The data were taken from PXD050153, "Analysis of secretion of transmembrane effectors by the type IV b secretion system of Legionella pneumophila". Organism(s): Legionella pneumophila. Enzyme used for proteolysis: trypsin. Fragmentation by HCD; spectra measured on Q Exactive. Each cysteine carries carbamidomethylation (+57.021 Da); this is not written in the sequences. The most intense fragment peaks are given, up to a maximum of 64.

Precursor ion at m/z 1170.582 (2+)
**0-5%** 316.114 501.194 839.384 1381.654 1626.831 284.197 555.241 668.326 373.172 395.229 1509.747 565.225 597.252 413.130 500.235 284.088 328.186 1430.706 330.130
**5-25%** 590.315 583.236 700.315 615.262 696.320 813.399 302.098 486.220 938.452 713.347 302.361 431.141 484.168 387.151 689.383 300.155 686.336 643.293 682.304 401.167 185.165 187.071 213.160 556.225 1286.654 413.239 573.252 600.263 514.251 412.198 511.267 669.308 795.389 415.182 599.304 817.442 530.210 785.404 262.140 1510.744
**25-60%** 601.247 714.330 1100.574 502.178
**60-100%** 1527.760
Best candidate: IVN(deam)GEEAVPGSWPWQVSLQDK
Confidence in the match: 98%
Modifications: deamidation on N3 | Elemental formula: C106H158N26O34 | Monoisotopic mass: 2339.1434 Da | Backbone bonds with an ion: 13 of 20 | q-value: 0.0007 | Source protein: Chymotrypsinogen A (P00766) | Position in protein: 16-36 | Organism: Bos taurus | Observed mass: 2339.149 Da | Order not fixed by the main ion series: I1-V2, G4-E5, G10-S11, P13-W14, S17-Q19, D20-K21
Assigned peaks:
y13: 1527.760
b7: 714.330
y9: 1100.574
y5: 590.315
b7-H2O: 696.320
b8: 813.399
int N(deam)GE: 302.098
int N(deam)GEE: 431.141
int GEEA: 387.151
y6: 689.383
int EAV: 300.155
a7: 686.336
b6: 643.293
int VN(deam)GE: 401.167
a2: 185.165
int GE: 187.071
b2: 213.160
y10: 1286.654
b5: 514.251
int PWQ: 412.198
int PWQV: 511.267
b8-H2O: 795.389
y7: 817.442
a8: 785.404
y2: 262.140
y13-NH3: 1510.744
int GEE: 316.114
y14: 1626.831
y3-NH3: 373.172
y13-H2O: 1509.747
int N(deam)GE-H2O: 284.088
b3: 328.186
y12: 1430.706
int EEA: 330.130